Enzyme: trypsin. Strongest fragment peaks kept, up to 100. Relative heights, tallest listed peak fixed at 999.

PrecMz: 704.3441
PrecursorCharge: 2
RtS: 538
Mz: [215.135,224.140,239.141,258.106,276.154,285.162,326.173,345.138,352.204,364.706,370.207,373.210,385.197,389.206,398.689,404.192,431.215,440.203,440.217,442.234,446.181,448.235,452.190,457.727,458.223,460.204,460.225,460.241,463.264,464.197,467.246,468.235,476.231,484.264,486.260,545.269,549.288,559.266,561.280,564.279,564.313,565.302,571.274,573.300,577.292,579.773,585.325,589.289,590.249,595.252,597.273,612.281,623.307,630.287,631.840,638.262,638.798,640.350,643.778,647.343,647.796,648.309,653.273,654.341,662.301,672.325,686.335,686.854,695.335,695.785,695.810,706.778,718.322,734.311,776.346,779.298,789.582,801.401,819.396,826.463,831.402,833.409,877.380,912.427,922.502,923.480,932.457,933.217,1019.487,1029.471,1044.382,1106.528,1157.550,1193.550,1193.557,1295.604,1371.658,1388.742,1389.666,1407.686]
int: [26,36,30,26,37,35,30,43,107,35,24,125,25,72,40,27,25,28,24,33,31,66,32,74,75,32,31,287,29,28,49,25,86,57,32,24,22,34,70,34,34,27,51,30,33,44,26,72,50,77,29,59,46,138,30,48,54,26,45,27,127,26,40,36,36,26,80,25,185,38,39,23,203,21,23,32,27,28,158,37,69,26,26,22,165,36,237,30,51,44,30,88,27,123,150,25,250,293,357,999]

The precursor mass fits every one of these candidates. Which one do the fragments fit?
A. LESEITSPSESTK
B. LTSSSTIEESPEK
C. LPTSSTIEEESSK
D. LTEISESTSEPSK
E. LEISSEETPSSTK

Answer: B
Looking at matched b and y ions, we get 2 for A, 17 for B, 2 for C, 6 for D and 1 for E.

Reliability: 99%
Peak assignments:
215.135  b2
276.154  y2
373.210  y3
389.206  b4
431.215  int. STIE
442.234  y4-H2O
457.727  y8-H2O^2
458.223  b5-H2O
460.241  y4
476.231  b5
549.288  a6
559.266  b6-H2O
571.274  y5-H2O
577.292  b6
589.289  y5
597.273  y11^2
638.798  y12-H2O^2
647.796  y12^2
695.335  parent-H2O^2
718.322  y6
801.401  b8-H2O
819.396  b8
831.402  y7
932.457  y8
1019.487  y9
1106.528  y10
1193.557  y11
1407.686  parent